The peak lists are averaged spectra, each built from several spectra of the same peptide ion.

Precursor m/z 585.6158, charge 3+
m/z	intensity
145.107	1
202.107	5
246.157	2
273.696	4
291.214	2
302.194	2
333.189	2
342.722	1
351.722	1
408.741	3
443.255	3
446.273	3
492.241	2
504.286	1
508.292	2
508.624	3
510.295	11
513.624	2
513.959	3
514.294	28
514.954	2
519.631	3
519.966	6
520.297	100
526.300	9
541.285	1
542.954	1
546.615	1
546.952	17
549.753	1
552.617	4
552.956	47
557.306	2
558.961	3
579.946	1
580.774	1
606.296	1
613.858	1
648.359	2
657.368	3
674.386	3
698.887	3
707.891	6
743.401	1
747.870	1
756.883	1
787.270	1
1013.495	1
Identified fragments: 145.107 intact tag, 246.157 b1, 273.696 y3²⁺, 291.214 y1, 333.189 b2, 351.722 y5-H3PO4²⁺, 408.741 y6-H3PO4²⁺, 446.273 b3, 492.241 y7-H3PO4²⁺, 549.753 y8-H3PO4²⁺, 552.956 parent-H3PO4³⁺, 606.296 y9-H3PO4²⁺, 674.386 b5, 743.401 b6-H3PO4
Interpretation: (itraq4)-TSIIDS(ph)NSS(ph)VRK(itraq4) (prob. 50%); else (itraq4)-TSIIDS(ph)NS(ph)SVRK(itraq4) (prob. 50%)
Too few site-determining ions to place the modification firmly.

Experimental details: The material is from Plasmodium falciparum. For these spectra the fragmentation method was HCD.